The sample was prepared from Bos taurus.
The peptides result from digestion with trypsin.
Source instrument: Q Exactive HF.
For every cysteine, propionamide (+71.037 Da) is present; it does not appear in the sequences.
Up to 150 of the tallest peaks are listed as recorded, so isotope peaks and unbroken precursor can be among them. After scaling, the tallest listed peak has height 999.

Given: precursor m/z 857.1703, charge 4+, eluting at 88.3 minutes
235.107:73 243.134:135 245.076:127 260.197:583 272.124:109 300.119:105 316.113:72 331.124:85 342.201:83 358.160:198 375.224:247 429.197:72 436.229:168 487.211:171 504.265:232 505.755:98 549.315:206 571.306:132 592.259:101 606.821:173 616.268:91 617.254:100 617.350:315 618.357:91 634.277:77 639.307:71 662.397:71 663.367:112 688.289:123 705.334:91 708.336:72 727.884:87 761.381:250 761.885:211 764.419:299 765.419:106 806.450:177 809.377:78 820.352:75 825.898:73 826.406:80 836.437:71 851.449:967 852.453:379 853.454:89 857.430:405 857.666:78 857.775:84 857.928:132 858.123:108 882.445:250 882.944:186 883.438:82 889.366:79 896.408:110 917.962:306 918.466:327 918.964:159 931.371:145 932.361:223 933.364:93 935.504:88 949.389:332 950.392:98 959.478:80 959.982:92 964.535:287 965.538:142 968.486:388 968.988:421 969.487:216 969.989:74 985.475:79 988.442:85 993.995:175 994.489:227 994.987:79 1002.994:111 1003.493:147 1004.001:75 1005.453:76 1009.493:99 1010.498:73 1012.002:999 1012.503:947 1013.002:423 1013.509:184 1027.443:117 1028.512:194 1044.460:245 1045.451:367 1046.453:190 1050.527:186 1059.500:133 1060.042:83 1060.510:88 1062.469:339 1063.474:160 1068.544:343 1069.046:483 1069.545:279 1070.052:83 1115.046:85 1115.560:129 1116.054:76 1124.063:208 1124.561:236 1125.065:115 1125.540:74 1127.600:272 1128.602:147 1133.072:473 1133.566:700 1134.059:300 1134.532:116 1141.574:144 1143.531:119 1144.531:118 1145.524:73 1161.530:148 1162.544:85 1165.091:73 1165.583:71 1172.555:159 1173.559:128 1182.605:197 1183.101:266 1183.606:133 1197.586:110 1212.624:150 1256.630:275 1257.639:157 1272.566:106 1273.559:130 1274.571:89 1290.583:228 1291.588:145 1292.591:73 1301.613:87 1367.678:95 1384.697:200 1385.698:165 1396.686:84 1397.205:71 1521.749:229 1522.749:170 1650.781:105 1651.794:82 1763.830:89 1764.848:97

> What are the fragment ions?
260.197: y2 +LK, 375.224: y3 +D, 504.265: y4 +E, 617.350: y5 +L, 764.419: y6 +F, 851.449: y7 +S, 964.535: y8 +I, 1127.600: y9 +Y, 1256.630: y10 +E, 1384.697: y11 +Q, 1521.749: y12 +H, 761.381: y12^2+, 1650.781: y13 +E, 825.898: y13^2+, 882.445: y14^2+ +L, 917.962: y15^2+ +A, 968.486: y16^2+ +T, 1012.002: y17^2+ +S, 1068.544: y18^2+ +L, 1133.072: y19^2+ +E, 1182.605: y20^2+ +V, 1396.686: y24^2+, 272.124: b3 +GVD, 487.211: b5 +NT, 634.277: b6 +F, 820.352: b8 +AD, 949.389: b9 +E, 1062.469: b10 +L, 1161.530: b11 +V, 1290.583: b12 +E, 1367.678: y11-NH3, 959.478: y16-H2O^2+, 1002.994: y17-H2O^2+, 1060.042: y18-NH3^2+, 1124.063: y19-H2O^2+, 616.268: b6-H2O, 617.254: b6-NH3, 688.289: b7-NH3, 931.371: b9-H2O, 932.361: b9-NH3, 1044.460: b10-H2O, 1045.451: b10-NH3, 1143.531: b11-H2O, 1272.566: b12-H2O, 1273.559: b12-NH3, 235.107: int(SF), 243.134: int(EL), 245.076: int(DE), 316.113: int(ADE), 331.124: int(DNT), 342.201: int(ELV), 358.160: int(DEL), 429.197: int(ADEL), 618.357: y5 13C, 761.885: y12^2+ 13C, 765.419: y6 13C, 826.406: y13^2+ 13C, 852.453: y7 13C, 853.454: y7 13C2, 882.944: y14^2+ 13C, 883.438: y14^2+ 13C2, 918.466: y15^2+ 13C, 918.964: y15^2+ 13C2, 933.364: b9-NH3 13C, 950.392: b9 13C, 959.982: y16-H2O^2+ 13C, 965.538: y8 13C, 968.988: y16^2+ 13C, 969.487: y16^2+ 13C2, 969.989: y16^2+ 13C3, 1003.493: y17-H2O^2+ 13C, 1004.001: y17-H2O^2+ 13C2, 1012.503: y17^2+ 13C, 1013.002: y17^2+ 13C2, 1013.509: y17^2+ 13C3, 1046.453: b10-NH3 13C, 1063.474: b10 13C, 1069.046: y18^2+ 13C, 1069.545: y18^2+ 13C2, 1070.052: y18^2+ 13C3, 1124.561: y19-H2O^2+ 13C, 1125.065: y19-H2O^2+ 13C2, 1128.602: y9 13C, 1133.566: y19^2+ 13C, 1134.059: y19^2+ 13C2, 1144.531: b11-H2O 13C, 1145.524: b11-H2O 13C2, 1183.101: y20^2+ 13C, 1183.606: y20^2+ 13C2, 1257.639: y10 13C, 1274.571: b12-NH3 13C, 1291.588: b12 13C, 1292.591: b12 13C2, 1385.698: y11 13C, 1522.749: y12 13C, 1651.794: y13 13C

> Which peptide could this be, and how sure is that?
GVDNTFADELVELSTALEHQEYISFLEDLK 99%
Likely interfering peptide: RPPTFGDASVIALELLNSGYEFDEGSIIFNR (4+, m/z 857.68): 436.229: y3, 549.315: y4, 662.397: y5, 806.450: y7, 1028.512: b10, 1197.586: y10